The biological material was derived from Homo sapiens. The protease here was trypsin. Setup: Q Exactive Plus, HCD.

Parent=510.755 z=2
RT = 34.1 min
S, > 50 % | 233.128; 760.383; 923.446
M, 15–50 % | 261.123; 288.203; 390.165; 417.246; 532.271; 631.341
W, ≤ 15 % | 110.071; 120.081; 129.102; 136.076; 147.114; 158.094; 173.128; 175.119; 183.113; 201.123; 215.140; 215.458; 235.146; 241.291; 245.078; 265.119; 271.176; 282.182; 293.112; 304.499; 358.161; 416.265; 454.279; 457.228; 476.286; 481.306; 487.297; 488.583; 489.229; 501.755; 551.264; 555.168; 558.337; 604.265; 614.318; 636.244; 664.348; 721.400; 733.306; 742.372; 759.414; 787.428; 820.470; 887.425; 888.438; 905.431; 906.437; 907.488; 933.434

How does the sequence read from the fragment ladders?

Converting the precursor at m/z 510.755 (2+) to neutral mass gives 1019.495 Da.

Beginning at water plus a proton (19.018), read the y ions from the C-terminus:
y1 175.119: +156.101 = R
y2 288.203: +113.084 = L/I
y3 417.246: +129.043 = E
y4 532.271: +115.025 = D
y5 631.341: +99.070 = V
y6 760.383: +129.042 = E
y7 923.446: +163.063 = Y
Remainder from the last y ion to MH+: 97.06 = P

b ladder as read from the N-terminus, with a proton (1.007) as the base:
b2 261.123: +260.116 = possibly L/I + M(+15.99), or P + Y (order not shown)
b3 390.165: +129.042 = E
b4 489.229: +99.064 = V
b5 604.265: +115.036 = D
b6 733.306: +129.041 = E
Whole peptide (MH+, less water) minus the last b ion: 269.19 = possibly L/I + R (order not shown)

PYEVDELR is the matched peptide, and its calculated mass is 1019.492 Da. Telling L from I takes more than these masses.

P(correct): 0.99
What each peak is: 175.12 y1; 288.20 y2; 417.25 y3; 532.27 y4; 631.34 y5; 760.38 y6; 923.45 y7; 261.12 b2; 390.17 b3; 489.23 b4; 604.27 b5; 733.31 b6; 158.09 y1-NH3; 271.18 y2-NH3; 614.32 y5-NH3; 742.37 y6-H2O; 905.43 y7-H2O; 233.13 a2; 245.08 internal-DE; 265.12 internal-YE-CO; 293.11 internal-YE; 358.16 internal-DEL; 457.23 internal-VDEL; 136.08 immonium Y